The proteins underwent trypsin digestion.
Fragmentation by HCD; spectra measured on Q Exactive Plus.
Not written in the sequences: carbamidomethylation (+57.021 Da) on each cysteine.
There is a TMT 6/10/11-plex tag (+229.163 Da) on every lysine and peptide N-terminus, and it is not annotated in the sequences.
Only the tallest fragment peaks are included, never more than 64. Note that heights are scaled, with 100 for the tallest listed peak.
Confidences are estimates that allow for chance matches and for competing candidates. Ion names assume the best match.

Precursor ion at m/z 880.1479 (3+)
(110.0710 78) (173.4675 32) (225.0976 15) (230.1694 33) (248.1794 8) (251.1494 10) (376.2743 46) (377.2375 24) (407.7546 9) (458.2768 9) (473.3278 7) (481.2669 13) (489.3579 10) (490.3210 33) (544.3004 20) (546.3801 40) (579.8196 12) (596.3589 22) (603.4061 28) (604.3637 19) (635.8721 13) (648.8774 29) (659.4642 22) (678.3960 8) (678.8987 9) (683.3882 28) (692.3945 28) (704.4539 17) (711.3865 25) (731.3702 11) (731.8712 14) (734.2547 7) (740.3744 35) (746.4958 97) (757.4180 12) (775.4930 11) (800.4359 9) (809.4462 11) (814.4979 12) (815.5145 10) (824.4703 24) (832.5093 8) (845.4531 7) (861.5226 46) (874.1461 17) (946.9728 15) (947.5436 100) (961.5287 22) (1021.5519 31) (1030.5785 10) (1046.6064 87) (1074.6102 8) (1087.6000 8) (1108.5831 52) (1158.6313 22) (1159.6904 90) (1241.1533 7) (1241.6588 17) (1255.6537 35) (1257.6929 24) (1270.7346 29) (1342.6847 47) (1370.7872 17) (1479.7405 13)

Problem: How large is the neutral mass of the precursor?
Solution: Using (m/z − 1.00728) × 3, the mass is 2637.422 Da.

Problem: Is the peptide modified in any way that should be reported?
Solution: Yes. The peptide carries the following: deamidation on N15.

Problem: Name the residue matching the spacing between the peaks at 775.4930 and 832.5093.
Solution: Observed difference: 57.0163. Matching residue: glycine (G). Residue mass: 57.0215.

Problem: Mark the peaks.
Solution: y1 at 376.2743; y2 at 489.3579; y3 at 546.3801; y4 at 659.4642; y5 at 746.4958; y6 at 861.5226; y7 at 1021.5519; y8 at 1108.5831; y9 at 1255.6537; y10 at 1342.6847; y11 at 1479.7405; y11(2+) at 740.3744; b1 at 377.2375; b2 at 490.3210; b3 at 603.4061; b4 at 704.4539; b5 at 775.4930; b6 at 832.5093; b7 at 947.5436; b8 at 1046.6064; b9 at 1159.6904; b10(2+) at 648.8774; b11(2+) at 692.3945; b13(2+) at 809.4462; b15(2+) at 946.9728; y11-H2O(2+) at 731.3702; b6-H2O at 814.4979; b11-H2O(2+) at 683.3882; b13-H2O(2+) at 800.4359; p-H2O(3+) at 874.1461; internal HS at 225.0976; internal IH at 251.1494; immonium H at 110.0710; tag ion at 230.1694; y11-H2O(2+) M+1 at 731.8712

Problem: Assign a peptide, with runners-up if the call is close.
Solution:
1. FIITAGDVIHSFSCN(deam)SLGIK | 99%

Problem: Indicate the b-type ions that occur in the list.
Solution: b1, b2, b3, b4, b5, b6, b7, b8, b9, b10, b11, b13 and b15.